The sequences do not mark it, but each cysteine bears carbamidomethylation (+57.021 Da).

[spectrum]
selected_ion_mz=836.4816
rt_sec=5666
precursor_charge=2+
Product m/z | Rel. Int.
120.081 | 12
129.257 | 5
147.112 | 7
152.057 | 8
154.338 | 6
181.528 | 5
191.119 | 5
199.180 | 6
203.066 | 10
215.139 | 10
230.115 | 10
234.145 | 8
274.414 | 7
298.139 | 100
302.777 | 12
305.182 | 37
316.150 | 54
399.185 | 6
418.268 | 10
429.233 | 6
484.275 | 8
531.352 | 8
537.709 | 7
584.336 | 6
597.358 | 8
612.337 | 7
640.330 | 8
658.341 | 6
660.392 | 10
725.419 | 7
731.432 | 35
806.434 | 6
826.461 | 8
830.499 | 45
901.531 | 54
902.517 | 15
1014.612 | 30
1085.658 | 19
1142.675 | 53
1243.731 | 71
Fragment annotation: 298.14 b3-H2O, 1243.73 y13, 901.53 y9, 316.15 b3, 1142.68 y12, 830.50 y8, 305.18 y3, 731.43 y7, 1014.61 y10, 1085.66 y11, 418.27 y4, 660.39 y6, 230.12 int(TGA), 203.07 b2, 215.14 int(LT), 531.35 y5, 640.33 b7-H2O, 234.15 y2, 147.11 y1, 658.34 b7, 429.23 b4
Top hit: DSLLTGALAVAELIASK
Probability correct: 0.99
Next best: -
Mods: none
Molecular formula: C74H130N18O25
Matched intensity: 80%
Bonds covered: 15 of 16
Precursor neutral mass: 1670.949 Da
Residues whose order the peaks leave open: D1-S2

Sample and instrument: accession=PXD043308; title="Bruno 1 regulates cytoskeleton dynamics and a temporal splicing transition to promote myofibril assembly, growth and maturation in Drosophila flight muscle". Sample origin: Drosophila melanogaster. Conditions of this sample: material: flight muscle. Digestion of the proteins employed trypsin. Tandem mass spectra were obtained on Q Exactive HF by means of HCD fragmentation.